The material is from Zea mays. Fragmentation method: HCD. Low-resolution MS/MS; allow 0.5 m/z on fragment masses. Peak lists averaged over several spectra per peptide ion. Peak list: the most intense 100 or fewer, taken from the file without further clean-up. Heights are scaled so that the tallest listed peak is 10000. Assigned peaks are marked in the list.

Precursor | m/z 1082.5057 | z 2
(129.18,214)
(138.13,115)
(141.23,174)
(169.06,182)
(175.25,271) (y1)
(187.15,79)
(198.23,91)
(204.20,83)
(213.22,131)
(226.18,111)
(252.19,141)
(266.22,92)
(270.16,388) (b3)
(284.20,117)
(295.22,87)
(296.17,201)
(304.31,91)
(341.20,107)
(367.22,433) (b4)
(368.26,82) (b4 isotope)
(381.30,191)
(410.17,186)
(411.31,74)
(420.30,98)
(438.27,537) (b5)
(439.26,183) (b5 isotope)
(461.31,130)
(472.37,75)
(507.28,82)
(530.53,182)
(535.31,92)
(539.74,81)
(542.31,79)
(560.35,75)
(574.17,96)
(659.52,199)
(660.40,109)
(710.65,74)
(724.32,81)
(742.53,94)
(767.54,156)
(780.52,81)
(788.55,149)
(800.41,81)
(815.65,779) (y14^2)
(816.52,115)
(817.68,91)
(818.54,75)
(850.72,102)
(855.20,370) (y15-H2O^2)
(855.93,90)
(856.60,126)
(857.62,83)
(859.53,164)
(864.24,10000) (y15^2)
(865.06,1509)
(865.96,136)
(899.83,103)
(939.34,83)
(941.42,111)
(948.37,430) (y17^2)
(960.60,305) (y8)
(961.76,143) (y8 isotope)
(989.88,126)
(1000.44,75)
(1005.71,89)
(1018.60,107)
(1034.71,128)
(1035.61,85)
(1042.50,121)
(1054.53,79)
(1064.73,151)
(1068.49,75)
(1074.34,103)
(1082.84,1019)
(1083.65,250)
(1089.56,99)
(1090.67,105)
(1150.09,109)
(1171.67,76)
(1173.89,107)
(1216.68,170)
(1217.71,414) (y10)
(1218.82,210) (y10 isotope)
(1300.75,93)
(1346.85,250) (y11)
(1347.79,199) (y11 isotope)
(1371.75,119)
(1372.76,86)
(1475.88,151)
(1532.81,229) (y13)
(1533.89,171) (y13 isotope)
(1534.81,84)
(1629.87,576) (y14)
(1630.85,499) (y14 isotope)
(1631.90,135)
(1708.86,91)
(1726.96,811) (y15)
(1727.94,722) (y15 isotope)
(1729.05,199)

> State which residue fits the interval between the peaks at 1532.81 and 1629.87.
Gap of 97.06 observed, consistent with residue mass 97.05 for proline (P).

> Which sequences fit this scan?
GPDPAPPGEEQETAEELLER 0.99